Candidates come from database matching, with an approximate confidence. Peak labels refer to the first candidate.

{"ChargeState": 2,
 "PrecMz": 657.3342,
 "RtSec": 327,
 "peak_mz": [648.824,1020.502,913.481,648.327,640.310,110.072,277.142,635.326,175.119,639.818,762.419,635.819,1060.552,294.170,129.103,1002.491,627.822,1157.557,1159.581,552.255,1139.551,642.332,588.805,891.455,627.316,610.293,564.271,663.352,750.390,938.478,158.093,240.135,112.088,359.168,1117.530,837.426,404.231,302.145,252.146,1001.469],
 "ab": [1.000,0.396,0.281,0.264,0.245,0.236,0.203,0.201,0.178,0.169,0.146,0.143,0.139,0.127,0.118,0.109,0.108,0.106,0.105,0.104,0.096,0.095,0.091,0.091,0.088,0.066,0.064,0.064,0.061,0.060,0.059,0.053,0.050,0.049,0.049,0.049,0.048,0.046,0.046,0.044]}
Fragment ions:
  175.119 y_1
  564.271 y_6
  663.352 y_7
  762.419 y_8
  891.455 y_9
  1020.502 y_10
  588.805 y_11^2
  294.170 b_2
  552.255 b_4
  750.390 b_6
  837.426 b_7
  938.478 b_8
  1139.551 b_11
  158.093 y_1-NH3
  302.145 y_3-NH3
  359.168 y_4-NH3
  1002.491 y_10-H2O
  1159.581 y_11-NH3
  277.142 b_2-NH3
  648.327 precursor-H2O^2
  648.824 precursor-NH3^2
  110.072 imm(H)
  112.088 imm(R-NH3)
Interpretation: HREEVVSTGSGR
Confidence in the match: 0.99
Competing matches: nothing close
Modifications: none | Molecular formula: C52H88N20O20 | Error: +4.2 ppm | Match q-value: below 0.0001 | From protein: NAD kinase (nadK, A0A8S0X609) | Organism: Acididesulfobacillus acetoxydans | Observed mass: 1312.654 Da

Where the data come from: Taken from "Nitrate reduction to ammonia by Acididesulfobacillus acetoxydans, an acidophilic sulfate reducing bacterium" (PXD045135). The specimen is from Acididesulfobacillus acetoxydans. Sample conditions: strain: DSM 29876; material: cells; medium: anoxic basal medium with glycerol and yeast extract; time: mid-exponential phase; treatment: sulfate as electron acceptor (20 mM sulfate). Digestion was done with trypsin. Fragment spectra were generated by HCD and measured on Orbitrap Exploris 480.